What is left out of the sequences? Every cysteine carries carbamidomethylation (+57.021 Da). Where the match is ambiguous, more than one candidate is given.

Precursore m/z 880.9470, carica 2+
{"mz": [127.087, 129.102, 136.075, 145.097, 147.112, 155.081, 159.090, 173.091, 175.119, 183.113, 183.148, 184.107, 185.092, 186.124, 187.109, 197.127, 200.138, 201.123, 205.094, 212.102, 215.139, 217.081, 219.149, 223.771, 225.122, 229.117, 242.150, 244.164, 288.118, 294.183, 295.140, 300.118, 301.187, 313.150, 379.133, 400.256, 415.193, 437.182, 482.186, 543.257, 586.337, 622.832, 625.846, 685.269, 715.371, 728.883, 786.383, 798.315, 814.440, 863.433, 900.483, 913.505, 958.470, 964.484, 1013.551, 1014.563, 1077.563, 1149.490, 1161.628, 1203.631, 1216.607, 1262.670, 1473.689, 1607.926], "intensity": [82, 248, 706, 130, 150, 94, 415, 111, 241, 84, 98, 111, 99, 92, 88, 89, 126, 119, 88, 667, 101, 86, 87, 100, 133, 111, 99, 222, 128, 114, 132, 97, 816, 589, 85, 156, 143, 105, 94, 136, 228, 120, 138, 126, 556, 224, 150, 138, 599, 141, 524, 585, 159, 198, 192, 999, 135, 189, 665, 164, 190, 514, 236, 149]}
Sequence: TADPNTFTVVEWVGPK
How sure: very high
Chemical formula: C81H121N19O25; Calculated monoisotopic mass: 1759.8781 Da; Precursor error: +0.8 ppm; Matched intensity: 62%; Bonds covered: 13 of 15; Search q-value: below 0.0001; Protein match: NAD(P)H oxidase (H2O2-forming) (MEDL_7909, A0A8S3QDP3); Position in protein: 685-700; Taxon: Mytilus edulis; Observed mass: 1759.879 Da; Stretches of unproven order: T1-A2, P4-N5
Assigned peaks: 147.112 is y1 | 244.164 is y2 | 301.187 is y3 | 400.256 is y4 | 586.337 is y5 | 715.371 is y6 | 814.440 is y7 | 913.505 is y8 | 1014.563 is y9 | 1161.628 is y10 | 1262.670 is y11 | 173.091 is b2 | 288.118 is b3 | 129.102 is y1-18 | 622.832 is y11-18(2+) | 728.883 is y13-17(2+) | 786.383 is y14-17(2+) | 155.081 is b2-18 | 482.186 is b5-17 | 145.097 is a2 | 183.113 is internal TV-18 | 184.107 is internal PN-28 | 201.123 is internal TV | 212.102 is internal PN | 229.117 is internal VE | 295.140 is internal PNT-18 | 313.150 is internal PNT | 415.193 is internal VEW | 159.090 is immonium W

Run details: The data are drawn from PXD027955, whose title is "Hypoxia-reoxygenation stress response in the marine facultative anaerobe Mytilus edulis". Sample species: Mytilus edulis. Sample details: material: digestive gland mitochondria; extract: phosphoprotein enrichment; treatment: hypoxia-reoxygenation (10 min anoxia, 15 min reoxygenation). Digestion was done with trypsin. Acquisition was done on Q Exactive.